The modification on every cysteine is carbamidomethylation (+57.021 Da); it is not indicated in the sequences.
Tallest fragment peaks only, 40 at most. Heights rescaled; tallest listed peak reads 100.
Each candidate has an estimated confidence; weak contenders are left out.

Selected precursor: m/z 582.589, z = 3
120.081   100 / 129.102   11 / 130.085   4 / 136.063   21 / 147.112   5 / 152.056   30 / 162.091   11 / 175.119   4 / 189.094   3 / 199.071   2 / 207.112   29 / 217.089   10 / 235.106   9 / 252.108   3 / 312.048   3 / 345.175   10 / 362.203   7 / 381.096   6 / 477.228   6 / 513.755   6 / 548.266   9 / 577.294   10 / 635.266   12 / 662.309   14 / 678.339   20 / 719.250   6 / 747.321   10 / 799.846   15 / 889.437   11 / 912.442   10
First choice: FSEIY[Phospho]HNINADQSK (prob. 95%)
Chemical formula: C73H109N20O28P | Explained intensity: 67% | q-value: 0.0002 | Protein match: Aryl hydrocarbon receptor nuclear translocator (ARNT, P27540) | Location: 557-570 | Measured neutral mass: 1744.745 Da | Order taken from the database: E3-I4, N7-I8, Q12-S13
Peaks accounted for: F immonium (120.08) | a2 (207.11) | y13++ (799.85) | y6 (662.31) | b10++ (635.27) | y8 (889.44) | y1-H2O (129.10) | y12-H2O++ (747.32) | y3-NH3 (345.18) | b2 (235.11) | y5 (548.27) | y3 (362.20) | b4 (477.23) | int Y[Phospho]H (381.10) | y9++ (513.76) | y1 (147.11) | y1-NH3 (130.09) | int HN (252.11)

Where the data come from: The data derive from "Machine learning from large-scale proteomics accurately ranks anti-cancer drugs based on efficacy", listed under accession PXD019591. The sample comes from Homo sapiens. Sample details: material: cancer cell line. Proteins were proteolysed with trypsin. Measurements were performed with Q Exactive Plus as the instrument.